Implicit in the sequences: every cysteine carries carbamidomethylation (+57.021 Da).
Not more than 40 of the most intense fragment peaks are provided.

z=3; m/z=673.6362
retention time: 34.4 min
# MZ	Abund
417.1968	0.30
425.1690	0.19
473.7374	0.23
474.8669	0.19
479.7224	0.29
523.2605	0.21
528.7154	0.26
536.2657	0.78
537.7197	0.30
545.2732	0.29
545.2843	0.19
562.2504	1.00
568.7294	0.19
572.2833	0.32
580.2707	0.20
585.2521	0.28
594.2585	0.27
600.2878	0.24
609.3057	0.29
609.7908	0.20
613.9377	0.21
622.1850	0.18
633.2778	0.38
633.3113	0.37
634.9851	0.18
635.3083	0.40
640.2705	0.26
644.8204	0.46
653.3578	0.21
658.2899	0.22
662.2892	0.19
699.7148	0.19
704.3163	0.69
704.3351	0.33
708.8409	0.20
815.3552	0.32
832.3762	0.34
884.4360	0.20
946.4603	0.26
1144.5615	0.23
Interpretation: FS(ph)REEFPTLQAAGDQDK (0.55); FSREEFPT(ph)LQAAGDQDK (0.40)
Source protein: Protein PRRC2A (PRRC2A, P48634) | Taxon: Homo sapiens | Precursor neutral mass: 2017.887 Da
Ion assignments, assuming the first:
ion	m/z
b8-H2O^2	528.7154
b8^2	537.7197
b9-H3PO4^2	545.2732
y5	562.2504
y11^2	572.2833
b9-H2O^2	585.2521
b9^2	594.2585
b10-H3PO4^2	609.3057
y6	633.2778
b11-H3PO4^2	644.8204
b10^2	658.2899
y7	704.3163
b13-H3PO4^2	708.8409
b14^2	815.3552
y8	832.3762

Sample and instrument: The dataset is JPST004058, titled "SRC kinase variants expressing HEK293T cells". The origin of the sample is Homo sapiens. Experimental condition: strain: HEK293T; material: cell lysate; extract: TiO2 phosphopeptide enrichment. Protein cleavage by trypsin.